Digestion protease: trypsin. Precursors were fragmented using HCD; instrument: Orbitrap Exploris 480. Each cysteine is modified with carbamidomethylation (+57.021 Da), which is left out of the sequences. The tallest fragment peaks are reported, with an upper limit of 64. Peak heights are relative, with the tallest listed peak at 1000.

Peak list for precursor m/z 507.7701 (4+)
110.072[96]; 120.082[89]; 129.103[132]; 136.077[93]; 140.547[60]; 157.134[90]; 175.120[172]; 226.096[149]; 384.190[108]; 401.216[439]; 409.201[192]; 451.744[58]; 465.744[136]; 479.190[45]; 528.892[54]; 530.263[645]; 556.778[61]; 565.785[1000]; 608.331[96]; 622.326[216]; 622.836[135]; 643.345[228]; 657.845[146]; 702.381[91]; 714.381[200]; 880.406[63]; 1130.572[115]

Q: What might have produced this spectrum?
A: HISVHQDLEAIAALEPER
How sure: 99%

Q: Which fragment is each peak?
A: 110.072 is imm. H, 175.120 is y1, 384.190 is y3-NH3, 401.216 is y3, 409.201 is b7(2+), 465.744 is b8(2+), 530.263 is y4, 556.778 is b10-H2O(2+), 565.785 is b10(2+), 622.326 is b11(2+), 643.345 is y5, 657.845 is b12(2+), 702.381 is b6, 714.381 is y6, 1130.572 is b10